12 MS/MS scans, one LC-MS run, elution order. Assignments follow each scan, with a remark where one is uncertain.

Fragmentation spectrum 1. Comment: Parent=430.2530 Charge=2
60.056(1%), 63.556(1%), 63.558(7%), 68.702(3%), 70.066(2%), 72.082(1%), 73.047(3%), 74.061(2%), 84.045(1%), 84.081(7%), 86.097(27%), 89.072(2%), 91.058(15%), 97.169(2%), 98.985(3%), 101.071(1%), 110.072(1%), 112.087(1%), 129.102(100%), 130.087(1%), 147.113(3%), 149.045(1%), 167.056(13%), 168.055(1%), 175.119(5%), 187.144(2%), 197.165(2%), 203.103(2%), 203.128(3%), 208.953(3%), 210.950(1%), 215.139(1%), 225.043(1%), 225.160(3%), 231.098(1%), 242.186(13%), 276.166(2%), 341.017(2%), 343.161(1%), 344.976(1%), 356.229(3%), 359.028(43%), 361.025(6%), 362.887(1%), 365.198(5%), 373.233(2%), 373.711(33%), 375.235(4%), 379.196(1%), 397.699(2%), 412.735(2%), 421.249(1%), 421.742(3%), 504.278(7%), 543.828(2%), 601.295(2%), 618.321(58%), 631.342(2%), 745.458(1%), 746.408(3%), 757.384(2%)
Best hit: LKNEVTR
Confidence: possible
Other contenders: IKNEVTR [possible]
The sequence fits with Ile and with Leu.
Peaks accounted for (first sequence):
- 175.12: y1
- 276.17: y2
- 375.24: y3
- 504.28: y4
- 618.32: y5
- 746.41: y6
- 373.71: y6(2+)
- 242.19: b2
- 356.23: b3
- 601.30: y5-17
- 365.20: y6-17(2+)
- 225.16: b2-17
- 421.25: precursor-18(2+)
- 421.74: precursor-17(2+)
- 343.16: NEV internal
- 72.08: Imm-V
- 74.06: Imm-T
- 84.05: Imm-E-18
- 84.08: Imm-K-17
- 86.10: Imm-L/I
- 112.09: Imm-R-17

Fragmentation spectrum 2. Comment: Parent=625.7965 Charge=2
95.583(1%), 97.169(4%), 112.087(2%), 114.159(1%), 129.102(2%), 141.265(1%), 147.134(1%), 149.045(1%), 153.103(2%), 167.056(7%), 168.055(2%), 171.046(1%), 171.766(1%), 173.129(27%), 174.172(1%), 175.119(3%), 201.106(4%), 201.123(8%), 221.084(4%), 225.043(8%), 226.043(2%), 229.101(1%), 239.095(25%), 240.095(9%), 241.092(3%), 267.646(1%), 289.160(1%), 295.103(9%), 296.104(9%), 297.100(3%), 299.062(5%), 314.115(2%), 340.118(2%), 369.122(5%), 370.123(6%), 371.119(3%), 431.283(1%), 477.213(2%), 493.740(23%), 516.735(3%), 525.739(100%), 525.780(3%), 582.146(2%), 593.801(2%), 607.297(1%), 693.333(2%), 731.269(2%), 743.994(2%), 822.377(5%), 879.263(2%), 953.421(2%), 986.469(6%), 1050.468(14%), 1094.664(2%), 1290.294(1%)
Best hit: none found

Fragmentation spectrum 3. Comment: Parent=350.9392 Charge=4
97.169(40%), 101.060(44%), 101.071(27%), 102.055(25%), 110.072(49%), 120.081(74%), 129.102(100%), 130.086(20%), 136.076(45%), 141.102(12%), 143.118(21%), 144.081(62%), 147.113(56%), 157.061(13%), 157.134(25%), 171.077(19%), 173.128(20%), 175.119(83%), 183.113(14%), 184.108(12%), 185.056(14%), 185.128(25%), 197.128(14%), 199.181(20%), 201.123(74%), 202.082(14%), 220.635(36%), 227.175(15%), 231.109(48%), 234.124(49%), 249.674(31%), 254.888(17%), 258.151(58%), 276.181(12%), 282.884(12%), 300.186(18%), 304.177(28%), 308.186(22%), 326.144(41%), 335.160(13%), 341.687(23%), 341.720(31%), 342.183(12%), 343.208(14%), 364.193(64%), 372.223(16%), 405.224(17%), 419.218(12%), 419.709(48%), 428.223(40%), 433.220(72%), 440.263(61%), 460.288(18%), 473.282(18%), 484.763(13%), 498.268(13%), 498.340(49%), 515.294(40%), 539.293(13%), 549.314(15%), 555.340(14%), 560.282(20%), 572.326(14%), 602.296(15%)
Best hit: RFELQMQHRR
Confidence: likely
Other contenders: -
Peaks accounted for:
- 175.12: y1
- 364.19: y5(2+)
- 428.22: y6(2+)
- 484.76: y7(2+)
- 304.18: b2
- 433.22: b3
- 419.71: y6-17(2+)
- 144.08: b2-17(2+)
- 276.18: a2
- 405.22: a3
- 101.07: Imm-Q
- 102.06: Imm-E
- 110.07: Imm-H
- 120.08: Imm-F

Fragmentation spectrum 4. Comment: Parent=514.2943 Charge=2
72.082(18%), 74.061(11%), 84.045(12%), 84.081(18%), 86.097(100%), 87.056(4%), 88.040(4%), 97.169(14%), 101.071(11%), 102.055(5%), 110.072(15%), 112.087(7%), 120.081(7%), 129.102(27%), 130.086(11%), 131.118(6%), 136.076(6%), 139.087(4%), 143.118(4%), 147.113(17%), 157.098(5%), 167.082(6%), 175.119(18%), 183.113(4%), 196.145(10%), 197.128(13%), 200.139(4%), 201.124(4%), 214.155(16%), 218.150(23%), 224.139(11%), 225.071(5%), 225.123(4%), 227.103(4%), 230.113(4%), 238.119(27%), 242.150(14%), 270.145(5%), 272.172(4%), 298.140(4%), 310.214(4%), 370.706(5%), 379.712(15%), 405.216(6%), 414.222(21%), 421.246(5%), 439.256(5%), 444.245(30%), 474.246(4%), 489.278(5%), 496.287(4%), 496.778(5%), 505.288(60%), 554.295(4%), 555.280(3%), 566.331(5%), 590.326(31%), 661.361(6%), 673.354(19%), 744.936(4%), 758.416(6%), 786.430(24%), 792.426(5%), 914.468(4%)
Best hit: QLLTQPEAK
Confidence: probable
Other contenders: -
Peaks accounted for:
- 147.11: y1
- 218.15: y2
- 444.25: y4
- 673.35: y6
- 786.43: y7
- 242.15: b2
- 129.10: y1-18
- 130.09: y1-17
- 200.14: y2-18
- 201.12: y2-17
- 554.30: y5-18
- 555.28: y5-17
- 224.14: b2-18
- 225.12: b2-17
- 439.26: b4-17
- 566.33: b5-18
- 792.43: b7-18
- 101.07: a1
- 214.16: a2
- 505.29: precursor-18(2+)
- 227.10: PE internal
- 230.11: TQ internal
- 298.14: PEA internal
- 74.06: Imm-T
- 84.05: Imm-E-18
- 84.08: Imm-K-17
- 86.10: Imm-L/I
- 102.06: Imm-E

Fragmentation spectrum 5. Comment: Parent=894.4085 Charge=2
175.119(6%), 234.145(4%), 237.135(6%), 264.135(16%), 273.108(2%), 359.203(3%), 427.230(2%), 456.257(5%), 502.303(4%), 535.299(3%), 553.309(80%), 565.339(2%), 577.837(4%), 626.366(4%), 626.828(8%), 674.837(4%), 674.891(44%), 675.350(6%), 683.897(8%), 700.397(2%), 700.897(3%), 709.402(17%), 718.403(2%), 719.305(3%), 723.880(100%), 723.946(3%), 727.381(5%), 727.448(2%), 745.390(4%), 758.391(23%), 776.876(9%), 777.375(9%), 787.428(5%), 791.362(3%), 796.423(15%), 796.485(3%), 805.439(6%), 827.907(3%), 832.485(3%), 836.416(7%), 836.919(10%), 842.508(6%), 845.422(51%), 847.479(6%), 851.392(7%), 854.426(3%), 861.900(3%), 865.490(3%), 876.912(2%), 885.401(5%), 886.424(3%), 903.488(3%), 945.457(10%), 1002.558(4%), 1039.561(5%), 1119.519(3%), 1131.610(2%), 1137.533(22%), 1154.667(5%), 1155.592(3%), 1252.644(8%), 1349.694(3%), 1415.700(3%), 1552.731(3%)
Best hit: unknown

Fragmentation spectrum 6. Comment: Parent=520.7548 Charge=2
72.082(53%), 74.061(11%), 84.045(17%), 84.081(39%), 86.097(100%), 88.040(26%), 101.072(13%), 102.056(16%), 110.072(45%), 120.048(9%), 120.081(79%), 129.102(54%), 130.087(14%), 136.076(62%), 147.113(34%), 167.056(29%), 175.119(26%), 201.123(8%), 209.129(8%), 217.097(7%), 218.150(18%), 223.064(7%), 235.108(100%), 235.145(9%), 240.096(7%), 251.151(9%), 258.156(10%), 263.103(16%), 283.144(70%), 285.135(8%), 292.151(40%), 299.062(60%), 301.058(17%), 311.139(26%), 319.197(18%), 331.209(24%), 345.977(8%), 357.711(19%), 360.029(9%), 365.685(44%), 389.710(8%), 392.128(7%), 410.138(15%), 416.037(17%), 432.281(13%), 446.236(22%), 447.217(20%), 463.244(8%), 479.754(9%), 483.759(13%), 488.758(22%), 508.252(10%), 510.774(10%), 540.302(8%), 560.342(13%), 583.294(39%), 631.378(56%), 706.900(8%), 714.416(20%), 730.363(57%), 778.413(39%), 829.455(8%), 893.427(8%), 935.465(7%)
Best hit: DFM[+15.9949]AQLTAK
Confidence: probable
Other contenders: -
Peaks accounted for:
- 147.11: y1
- 218.15: y2
- 319.20: y3
- 432.28: y4
- 560.34: y5
- 631.38: y6
- 778.41: y7
- 389.71: y7(2+)
- 463.24: y8(2+)
- 263.10: b2
- 410.14: b3
- 129.10: y1-18
- 130.09: y1-17
- 201.12: y2-17
- 714.42: y7-64
- 357.71: y7-64(2+)
- 392.13: b3-18
- 88.04: a1
- 235.11: a2
- 488.76: precursor-64(2+)
- 74.06: Imm-T
- 84.05: Imm-Q-17
- 84.08: Imm-K-17
- 86.10: Imm-L/I
- 101.07: Imm-Q
- 120.08: Imm-F
Likely also present: FYFHDGVR (2+), giving y1 175.12, b2 311.14, y3 331.21, y4 446.24, y5 583.29, y6 730.36, y7 893.43

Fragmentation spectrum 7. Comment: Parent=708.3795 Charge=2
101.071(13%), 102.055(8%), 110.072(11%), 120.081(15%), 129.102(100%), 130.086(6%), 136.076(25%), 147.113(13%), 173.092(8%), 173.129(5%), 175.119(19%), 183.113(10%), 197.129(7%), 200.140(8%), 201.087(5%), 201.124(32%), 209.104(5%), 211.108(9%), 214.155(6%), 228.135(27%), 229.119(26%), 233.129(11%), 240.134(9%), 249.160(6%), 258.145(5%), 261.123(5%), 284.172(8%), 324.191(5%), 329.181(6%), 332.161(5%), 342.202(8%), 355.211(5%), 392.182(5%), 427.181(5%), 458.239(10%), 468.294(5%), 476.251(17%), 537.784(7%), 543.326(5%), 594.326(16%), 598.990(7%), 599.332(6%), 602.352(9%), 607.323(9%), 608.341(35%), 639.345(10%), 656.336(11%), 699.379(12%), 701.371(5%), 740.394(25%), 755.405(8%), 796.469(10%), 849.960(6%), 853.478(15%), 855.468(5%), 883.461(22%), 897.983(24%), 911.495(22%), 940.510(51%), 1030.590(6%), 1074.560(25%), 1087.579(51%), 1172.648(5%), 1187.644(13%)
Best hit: AEKFSLTSTLYR
Confidence: confident
Other contenders: -
Peaks accounted for:
- 175.12: y1
- 639.35: y5
- 740.39: y6
- 853.48: y7
- 940.51: y8
- 1087.58: y9
- 608.34: y10(2+)
- 201.09: b2
- 329.18: b3
- 476.25: b4
- 599.33: y10-18(2+)
- 458.24: b4-18
- 173.09: a2
- 699.38: precursor-18(2+)
- 102.06: Imm-E
- 120.08: Imm-F
- 136.08: Imm-Y
Likely also present: EVLYDSLQLAHK (2+), giving y1 147.11, b2 229.12, y2 284.17, b3 342.20, y3 355.21, y4 468.29, y7 796.47, y8 911.50, y9 1074.56, y10 1187.64

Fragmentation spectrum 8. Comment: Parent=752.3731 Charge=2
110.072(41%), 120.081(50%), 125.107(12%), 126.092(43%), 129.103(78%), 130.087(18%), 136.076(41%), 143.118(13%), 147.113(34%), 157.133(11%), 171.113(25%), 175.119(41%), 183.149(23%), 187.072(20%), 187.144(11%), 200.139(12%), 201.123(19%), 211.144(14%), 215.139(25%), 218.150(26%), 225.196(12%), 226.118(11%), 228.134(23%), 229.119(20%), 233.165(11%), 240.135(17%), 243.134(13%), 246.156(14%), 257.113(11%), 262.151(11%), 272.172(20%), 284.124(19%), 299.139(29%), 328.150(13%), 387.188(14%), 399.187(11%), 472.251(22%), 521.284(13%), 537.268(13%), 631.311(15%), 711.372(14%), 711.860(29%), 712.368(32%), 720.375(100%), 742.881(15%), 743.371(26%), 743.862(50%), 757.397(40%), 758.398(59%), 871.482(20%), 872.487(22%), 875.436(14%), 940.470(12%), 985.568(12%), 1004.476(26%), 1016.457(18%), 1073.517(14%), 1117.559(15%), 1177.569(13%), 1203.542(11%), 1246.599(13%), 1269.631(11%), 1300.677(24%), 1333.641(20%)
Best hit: KEELDNERSVER
Confidence: likely
Other contenders: -
Peaks accounted for:
- 175.12: y1
- 1004.48: y8
- 1117.56: y9
- 1246.60: y10
- 387.19: b3
- 472.25: y4-18
- 757.40: y6-18
- 240.14: b2-18
- 743.37: precursor-18(2+)
- 743.86: precursor-17(2+)

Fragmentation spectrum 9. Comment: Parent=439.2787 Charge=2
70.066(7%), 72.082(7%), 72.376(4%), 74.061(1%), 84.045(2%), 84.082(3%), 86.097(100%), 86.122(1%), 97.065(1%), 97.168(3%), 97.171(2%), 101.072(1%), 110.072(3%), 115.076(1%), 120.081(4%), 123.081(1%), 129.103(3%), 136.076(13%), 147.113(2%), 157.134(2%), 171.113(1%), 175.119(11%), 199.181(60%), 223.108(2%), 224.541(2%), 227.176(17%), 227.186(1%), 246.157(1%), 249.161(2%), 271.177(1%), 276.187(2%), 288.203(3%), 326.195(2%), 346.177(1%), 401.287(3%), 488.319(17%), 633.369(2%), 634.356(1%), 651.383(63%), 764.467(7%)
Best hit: LLYSLLR
Confidence: confident
Other contenders: -
Peaks accounted for:
- 175.12: y1
- 288.20: y2
- 401.29: y3
- 488.32: y4
- 651.38: y5
- 326.20: y5(2+)
- 764.47: y6
- 227.18: b2
- 271.18: y2-17
- 633.37: y5-18
- 634.36: y5-17
- 199.18: a2
- 86.10: Imm-L/I
- 136.08: Imm-Y

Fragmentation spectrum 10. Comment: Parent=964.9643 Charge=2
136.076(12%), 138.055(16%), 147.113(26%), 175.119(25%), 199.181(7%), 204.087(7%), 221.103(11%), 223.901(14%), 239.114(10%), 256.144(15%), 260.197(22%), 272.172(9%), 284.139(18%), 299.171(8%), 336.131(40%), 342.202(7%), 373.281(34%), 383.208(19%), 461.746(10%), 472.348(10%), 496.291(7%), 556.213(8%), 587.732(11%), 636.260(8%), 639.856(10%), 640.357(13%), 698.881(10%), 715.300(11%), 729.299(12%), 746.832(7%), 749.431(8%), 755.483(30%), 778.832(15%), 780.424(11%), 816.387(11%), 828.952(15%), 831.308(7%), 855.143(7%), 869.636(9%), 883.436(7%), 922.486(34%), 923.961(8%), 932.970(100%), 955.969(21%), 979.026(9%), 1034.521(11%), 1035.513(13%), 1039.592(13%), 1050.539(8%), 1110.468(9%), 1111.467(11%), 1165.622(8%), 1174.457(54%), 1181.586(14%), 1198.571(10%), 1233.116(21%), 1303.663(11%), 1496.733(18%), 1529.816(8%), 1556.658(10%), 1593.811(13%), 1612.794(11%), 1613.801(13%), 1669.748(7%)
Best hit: not identified

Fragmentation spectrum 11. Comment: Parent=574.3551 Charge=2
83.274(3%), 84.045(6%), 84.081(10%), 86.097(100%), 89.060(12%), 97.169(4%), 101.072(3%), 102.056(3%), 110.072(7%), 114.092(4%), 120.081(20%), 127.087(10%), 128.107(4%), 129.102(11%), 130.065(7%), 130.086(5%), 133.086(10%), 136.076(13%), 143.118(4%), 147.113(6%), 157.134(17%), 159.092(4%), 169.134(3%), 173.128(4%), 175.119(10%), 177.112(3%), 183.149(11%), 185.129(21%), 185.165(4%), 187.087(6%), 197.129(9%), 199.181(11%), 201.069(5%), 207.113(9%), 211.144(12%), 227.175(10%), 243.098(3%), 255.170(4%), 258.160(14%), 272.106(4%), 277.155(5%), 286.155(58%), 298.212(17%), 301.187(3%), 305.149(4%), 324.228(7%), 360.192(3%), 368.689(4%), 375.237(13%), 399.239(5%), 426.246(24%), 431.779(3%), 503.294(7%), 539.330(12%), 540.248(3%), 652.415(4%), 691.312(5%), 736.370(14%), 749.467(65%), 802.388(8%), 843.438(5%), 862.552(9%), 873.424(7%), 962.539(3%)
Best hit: VWLPILPPGR
Confidence: probable
Other contenders: -
Peaks accounted for:
- 175.12: y1
- 426.25: y4
- 539.33: y5
- 652.42: y6
- 749.47: y7
- 375.24: y7(2+)
- 862.55: y8
- 431.78: y8(2+)
- 286.16: b2
- 399.24: b3
- 258.16: a2
- 183.15: LP-28 internal
- 199.18: IL-28 internal
- 211.14: LP internal
- 227.18: IL internal
- 324.23: LPI internal
- 86.10: Imm-L/I
- 159.09: Imm-W

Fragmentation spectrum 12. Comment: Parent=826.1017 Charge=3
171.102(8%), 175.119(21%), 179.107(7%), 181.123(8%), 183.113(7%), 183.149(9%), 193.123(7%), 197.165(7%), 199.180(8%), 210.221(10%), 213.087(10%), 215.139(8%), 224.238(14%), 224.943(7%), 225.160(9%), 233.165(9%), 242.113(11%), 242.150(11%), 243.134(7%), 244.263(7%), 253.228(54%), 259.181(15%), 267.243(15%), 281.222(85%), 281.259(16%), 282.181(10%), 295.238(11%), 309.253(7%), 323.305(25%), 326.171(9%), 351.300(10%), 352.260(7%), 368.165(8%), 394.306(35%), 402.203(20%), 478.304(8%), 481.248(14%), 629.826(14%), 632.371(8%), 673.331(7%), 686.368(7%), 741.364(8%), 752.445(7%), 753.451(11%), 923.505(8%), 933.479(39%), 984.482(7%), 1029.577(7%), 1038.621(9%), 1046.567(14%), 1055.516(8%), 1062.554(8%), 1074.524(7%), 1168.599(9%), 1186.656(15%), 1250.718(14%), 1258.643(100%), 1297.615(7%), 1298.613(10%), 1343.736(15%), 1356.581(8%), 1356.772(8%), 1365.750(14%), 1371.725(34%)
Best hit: unknown

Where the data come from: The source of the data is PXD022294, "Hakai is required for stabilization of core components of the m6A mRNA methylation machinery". The sample originates from Drosophila melanogaster. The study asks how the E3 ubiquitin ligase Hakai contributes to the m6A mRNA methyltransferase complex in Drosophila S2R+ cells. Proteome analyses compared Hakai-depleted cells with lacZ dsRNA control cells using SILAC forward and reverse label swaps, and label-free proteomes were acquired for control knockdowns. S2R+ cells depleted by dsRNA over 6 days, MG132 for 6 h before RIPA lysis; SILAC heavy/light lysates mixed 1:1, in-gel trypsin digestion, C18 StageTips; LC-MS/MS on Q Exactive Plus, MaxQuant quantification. The sample: strain: S2R+; material: cells; genotype: control knockdown (lacZ dsRNA). Digestion of the proteins employed trypsin. MS/MS on Q Exactive Plus, fragmentation by HCD.